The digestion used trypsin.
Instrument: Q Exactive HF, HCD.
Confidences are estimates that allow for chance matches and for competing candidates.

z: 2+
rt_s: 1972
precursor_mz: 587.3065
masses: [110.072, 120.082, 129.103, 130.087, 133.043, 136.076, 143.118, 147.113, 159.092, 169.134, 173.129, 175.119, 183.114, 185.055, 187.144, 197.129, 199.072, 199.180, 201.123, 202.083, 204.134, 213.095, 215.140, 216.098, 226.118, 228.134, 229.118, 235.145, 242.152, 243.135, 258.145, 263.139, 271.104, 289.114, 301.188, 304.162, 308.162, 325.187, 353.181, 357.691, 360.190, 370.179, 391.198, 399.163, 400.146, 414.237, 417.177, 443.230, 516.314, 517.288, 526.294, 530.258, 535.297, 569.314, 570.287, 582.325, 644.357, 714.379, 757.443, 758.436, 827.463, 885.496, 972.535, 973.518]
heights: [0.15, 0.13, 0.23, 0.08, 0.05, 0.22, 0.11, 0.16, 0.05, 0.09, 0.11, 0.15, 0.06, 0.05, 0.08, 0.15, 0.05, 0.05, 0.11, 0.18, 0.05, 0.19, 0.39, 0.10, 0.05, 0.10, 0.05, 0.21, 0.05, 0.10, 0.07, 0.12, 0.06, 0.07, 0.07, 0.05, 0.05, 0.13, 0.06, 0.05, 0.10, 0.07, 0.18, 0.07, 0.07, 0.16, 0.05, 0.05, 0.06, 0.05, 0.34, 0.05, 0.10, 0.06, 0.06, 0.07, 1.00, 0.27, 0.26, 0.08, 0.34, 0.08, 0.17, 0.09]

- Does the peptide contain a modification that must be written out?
  Yes. Modification list: carbamidomethylation on C8.

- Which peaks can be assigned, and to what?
  175.12,y1
644.36,y5
757.44,y6
885.50,y7
972.54,y8
202.08,b2
289.11,b3
417.18,b4
530.26,b5
185.06,b2-NH3
271.10,b3-H2O
399.16,b4-H2O
400.15,b4-NH3
133.04,imm(C(cam))

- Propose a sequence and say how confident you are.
  SNSQLPVC[Carbamidomethyl]LR
Assignment confidence: high

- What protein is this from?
  Conserved oligomeric Golgi complex subunit 8 (cog8, Q5BLI1), residues 202 to 211.

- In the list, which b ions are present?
  b2, b3, b4 and b5.